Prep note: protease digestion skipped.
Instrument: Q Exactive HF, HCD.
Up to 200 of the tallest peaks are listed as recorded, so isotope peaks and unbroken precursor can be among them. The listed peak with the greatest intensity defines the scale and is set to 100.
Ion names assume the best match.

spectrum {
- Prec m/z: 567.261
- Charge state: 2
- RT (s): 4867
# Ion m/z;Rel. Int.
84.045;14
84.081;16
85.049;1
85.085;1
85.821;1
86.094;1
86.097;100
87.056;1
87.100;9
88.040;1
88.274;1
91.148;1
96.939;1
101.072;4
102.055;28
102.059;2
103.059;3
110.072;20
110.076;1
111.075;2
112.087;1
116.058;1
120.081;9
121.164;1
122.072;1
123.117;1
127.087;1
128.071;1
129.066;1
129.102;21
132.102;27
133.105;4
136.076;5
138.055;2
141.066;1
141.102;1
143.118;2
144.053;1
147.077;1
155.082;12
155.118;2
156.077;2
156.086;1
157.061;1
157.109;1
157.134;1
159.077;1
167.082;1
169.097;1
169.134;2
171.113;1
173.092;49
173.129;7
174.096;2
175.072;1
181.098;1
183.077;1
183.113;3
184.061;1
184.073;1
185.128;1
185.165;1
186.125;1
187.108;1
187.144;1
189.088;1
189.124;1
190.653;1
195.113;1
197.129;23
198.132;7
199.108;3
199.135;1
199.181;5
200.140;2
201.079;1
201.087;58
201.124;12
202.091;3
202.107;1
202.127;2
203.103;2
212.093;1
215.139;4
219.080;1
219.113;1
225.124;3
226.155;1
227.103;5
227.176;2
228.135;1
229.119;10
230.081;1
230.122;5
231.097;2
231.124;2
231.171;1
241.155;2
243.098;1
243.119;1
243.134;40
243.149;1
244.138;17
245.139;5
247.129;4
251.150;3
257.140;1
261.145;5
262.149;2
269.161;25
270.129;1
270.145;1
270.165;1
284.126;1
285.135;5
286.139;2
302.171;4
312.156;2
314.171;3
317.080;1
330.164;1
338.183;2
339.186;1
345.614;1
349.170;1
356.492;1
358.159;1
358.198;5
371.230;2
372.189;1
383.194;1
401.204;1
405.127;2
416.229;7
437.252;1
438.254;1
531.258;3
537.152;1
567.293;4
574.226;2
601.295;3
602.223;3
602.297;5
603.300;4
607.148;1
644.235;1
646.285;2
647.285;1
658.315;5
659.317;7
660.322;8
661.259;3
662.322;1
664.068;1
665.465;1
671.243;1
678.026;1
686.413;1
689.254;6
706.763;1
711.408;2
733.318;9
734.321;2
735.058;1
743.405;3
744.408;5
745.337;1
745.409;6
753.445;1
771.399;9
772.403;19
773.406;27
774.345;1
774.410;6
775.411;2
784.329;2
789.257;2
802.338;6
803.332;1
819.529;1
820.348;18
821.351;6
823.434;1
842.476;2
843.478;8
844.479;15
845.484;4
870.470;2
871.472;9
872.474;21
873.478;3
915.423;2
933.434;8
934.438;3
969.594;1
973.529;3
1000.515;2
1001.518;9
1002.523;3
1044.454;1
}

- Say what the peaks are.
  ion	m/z
y1+ +L	132.102
y2+ +H	269.161
y3+ +F	416.229
y4+ +D	531.258
y5+ +D	646.285
y6+ +S	733.318
y7+ +S	820.348
y8+ +L	933.434
b2+ +AE	201.087
b3+ +L	314.171
b4+ +S	401.204
y2-H2O+	251.150
y6-H2O++	358.159
y7-H2O+	802.338
y8-H2O+	915.423
b2-H2O+	183.077
b4-H2O+	383.194
a2+	173.092
internal SS-CO	147.077
internal SS-H2O	157.061
internal LS-CO	173.129
internal SS	175.072
internal LS-H2O	183.113
internal LS	201.124
internal EL-CO	215.139
internal EL-H2O	225.124
internal EL	243.134
internal FH-CO	257.140
internal FH	285.135
internal ELS-H2O	312.156
internal ELS	330.164
internal SSDD	405.127
imm(E-H2O)	84.045
imm(L/I)	86.097
imm(D)	88.040
imm(E)	102.055
imm(H)	110.072
imm(F)	120.081
imm(E-H2O) isotope	85.049
imm(L/I) isotope	87.100
imm(E) isotope	103.059
imm(H) isotope	111.075
y1+ isotope	133.105
a2+ isotope	174.096
b2+ isotope	202.091
internal LS isotope	202.127
y2+ isotope	270.165
internal FH isotope	286.139
y5+ isotope	647.285
y6+ isotope	734.321
y7+ isotope	821.351
y8+ isotope	934.438

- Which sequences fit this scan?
  AELSSDDFHL
Chance of being right: 99%